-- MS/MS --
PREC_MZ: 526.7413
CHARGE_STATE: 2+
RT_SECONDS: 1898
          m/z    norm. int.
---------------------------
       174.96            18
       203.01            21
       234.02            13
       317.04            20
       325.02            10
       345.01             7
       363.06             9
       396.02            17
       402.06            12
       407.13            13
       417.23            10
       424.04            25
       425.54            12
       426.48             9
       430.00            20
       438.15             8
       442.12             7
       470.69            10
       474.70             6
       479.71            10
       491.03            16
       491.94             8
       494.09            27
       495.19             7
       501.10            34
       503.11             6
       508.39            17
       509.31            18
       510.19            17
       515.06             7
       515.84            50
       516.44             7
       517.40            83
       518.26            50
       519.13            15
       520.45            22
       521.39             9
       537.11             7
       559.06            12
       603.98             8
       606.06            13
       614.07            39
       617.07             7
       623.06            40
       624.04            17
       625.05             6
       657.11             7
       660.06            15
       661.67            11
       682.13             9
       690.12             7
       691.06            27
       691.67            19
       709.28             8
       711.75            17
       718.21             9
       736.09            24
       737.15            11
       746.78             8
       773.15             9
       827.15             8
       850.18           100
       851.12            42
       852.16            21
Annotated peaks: 234.02: y2 +SK; 363.06: y3 +E; 494.09: y4 +M; 623.06: y5 +E; 736.09: y6 +L; 850.18: y7 +N; 425.54: y7^2; 491.03: y8^2 +M; 203.01: b2 +AM; 317.04: b3 +N; 430.00: b4 +L; 559.06: b5 +E; 690.12: b6 +M; 345.01: y3-H2O; 606.06: y5-NH3; 718.21: y6-H2O; 174.96: a2; 402.06: a4; 517.40: precursor-H2O^2; 495.19: y4+i; 624.04: y5+i; 737.15: y6+i; 851.12: y7+i
Hits:
  AMNLEMESK	0.99
Modifications: none | Elemental formula: C42H73N11O16S2 | Calculated mass: 1051.4678 Da | Bond coverage: 7 of 8

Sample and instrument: Enzyme: trypsin. The technique used to fragment the peptides was CID. Fragment m/z values are accurate only to about 0.5.